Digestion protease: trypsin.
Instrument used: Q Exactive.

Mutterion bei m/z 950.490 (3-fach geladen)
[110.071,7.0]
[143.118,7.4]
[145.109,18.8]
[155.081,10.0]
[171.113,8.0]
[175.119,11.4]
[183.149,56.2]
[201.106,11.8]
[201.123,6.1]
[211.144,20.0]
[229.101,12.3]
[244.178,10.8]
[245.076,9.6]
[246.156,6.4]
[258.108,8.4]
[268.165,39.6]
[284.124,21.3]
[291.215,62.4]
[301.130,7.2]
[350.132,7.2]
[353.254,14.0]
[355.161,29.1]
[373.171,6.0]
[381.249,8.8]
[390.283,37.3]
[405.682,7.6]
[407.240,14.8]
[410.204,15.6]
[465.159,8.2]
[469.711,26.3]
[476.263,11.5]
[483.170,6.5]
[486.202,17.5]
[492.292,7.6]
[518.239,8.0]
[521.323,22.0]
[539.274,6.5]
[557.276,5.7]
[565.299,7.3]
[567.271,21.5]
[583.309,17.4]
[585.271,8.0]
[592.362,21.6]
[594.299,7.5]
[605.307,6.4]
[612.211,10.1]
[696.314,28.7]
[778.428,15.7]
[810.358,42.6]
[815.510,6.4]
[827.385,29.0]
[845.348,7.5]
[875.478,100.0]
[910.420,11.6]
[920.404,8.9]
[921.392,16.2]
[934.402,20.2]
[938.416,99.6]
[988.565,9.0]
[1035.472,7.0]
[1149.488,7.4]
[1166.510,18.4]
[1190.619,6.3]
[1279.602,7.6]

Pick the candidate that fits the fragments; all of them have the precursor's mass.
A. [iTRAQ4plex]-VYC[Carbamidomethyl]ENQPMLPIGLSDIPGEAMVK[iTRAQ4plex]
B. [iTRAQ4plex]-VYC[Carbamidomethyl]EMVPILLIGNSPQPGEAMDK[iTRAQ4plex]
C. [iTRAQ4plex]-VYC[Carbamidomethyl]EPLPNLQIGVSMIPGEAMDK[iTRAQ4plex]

Candidate A. Matching b and y ions: 17 for A, 5 for B and 5 for C.

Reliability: confident
Ions assigned:
| m/z | ion |
|---|---|
| 875.478 | y7 |
| 938.416 | b6 |
| 291.215 | y1 |
| 183.149 | int(LP-CO) |
| 810.358 | b5 |
| 268.165 | int(PIG) |
| 390.283 | y2 |
| 355.161 | int(PGEA) |
| 696.314 | b4 |
| 521.323 | y3 |
| 592.362 | y4 |
| 567.271 | b3 |
| 284.124 | int(PGE) |
| 211.144 | int(LP) |
| 145.109 | intact tag |
| 1166.510 | b8 |
| 486.202 | int(PGEAM) |
| 583.309 | int(PIGLSD) |
| 921.392 | b6-NH3 |
| 778.428 | y6 |
| 407.240 | b2 |
| 229.101 | int(PM) |
| 201.106 | int(PM-CO) |
| 910.420 | a6 |
| 244.178 | b1 |
| 155.081 | int(PG) |
| 988.565 | y8 |
| 920.404 | b6-H2O |
| 381.249 | int(LPIG) |
| 258.108 | int(GEA) |
| 585.271 | int(PGEAMV) |
| 171.113 | int(IG) |
| 1279.602 | b9 |
| 1149.488 | b8-NH3 |
| 143.118 | int(IG-CO) |
| 1035.472 | b7 |
| 539.274 | a3 |
| 1190.619 | y10 |
| 201.123 | int(LS) |
| 373.171 | int(GLSD) |